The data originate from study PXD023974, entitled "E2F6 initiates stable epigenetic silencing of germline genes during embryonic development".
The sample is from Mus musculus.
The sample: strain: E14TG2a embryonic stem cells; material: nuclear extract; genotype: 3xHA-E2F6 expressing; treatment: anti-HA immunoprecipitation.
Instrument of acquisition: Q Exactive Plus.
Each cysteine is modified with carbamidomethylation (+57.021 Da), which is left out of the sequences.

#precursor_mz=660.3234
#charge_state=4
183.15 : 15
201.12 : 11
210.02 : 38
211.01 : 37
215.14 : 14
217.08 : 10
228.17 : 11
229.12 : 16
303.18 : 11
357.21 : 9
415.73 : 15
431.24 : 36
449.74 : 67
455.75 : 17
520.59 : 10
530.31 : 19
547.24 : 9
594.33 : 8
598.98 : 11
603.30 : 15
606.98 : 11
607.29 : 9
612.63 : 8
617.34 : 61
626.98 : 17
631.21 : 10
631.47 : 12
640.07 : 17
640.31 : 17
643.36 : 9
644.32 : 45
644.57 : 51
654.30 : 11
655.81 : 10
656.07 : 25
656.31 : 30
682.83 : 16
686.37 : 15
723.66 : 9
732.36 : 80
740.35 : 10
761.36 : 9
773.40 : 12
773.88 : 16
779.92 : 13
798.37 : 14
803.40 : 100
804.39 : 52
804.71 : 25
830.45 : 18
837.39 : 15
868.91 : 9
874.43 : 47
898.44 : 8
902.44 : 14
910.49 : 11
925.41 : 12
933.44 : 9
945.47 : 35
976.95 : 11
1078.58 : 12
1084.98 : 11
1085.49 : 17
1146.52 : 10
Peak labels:
303.18 → y2+ +QR
431.24 → y3+ +Q
530.31 → y4+ +V
617.34 → y5+ +S
732.36 → y6+ +D
803.40 → y7+ +A
874.43 → y8+ +A
945.47 → y9+ +A
682.83 → y13++
804.39 → y15++ +DK
868.91 → y16++ +E
933.44 → y17++ +E
976.95 → y18++ +S
1084.98 → y20++ +SE
723.66 → y20+++
761.36 → y21+++ +L
837.39 → y23+++ +VE
228.17 → b2+ +KV
357.21 → b3+ +E
686.37 → b6+ +LSE
773.40 → b7+ +S
902.44 → b8+ +E
1146.52 → b10+ +ED
773.88 → b14++
612.63 → b17+++ +M[Oxidation]AA
644.32 → precursor-CH4SO++++
655.81 → precursor-H2O++++
656.07 → precursor-NH3++++
201.12 → int. LS
217.08 → int. SE
229.12 → int. VE
644.57 → precursor-CH4SO++++ iso1
656.31 → precursor-NH3++++ iso1
1085.49 → y20++ iso1
Best candidate: KVELSESEEDKGSKM[Oxidation]AAADSVQQR
P(correct): 0.99
Chemical formula: C106H180N32O44S; Monoisotopic mass: 2637.2552 Da; Precursor mass error: +3.5 ppm; Backbone bonds with an ion: 19 of 23; Protein match: Serine/arginine repetitive matrix protein 1 (Srrm1, Q52KI8); Protein's organism: Mus musculus; Neutral mass: 2637.264 Da; Residues whose order the peaks leave open: S5-E6, G12-K14, Q23-R24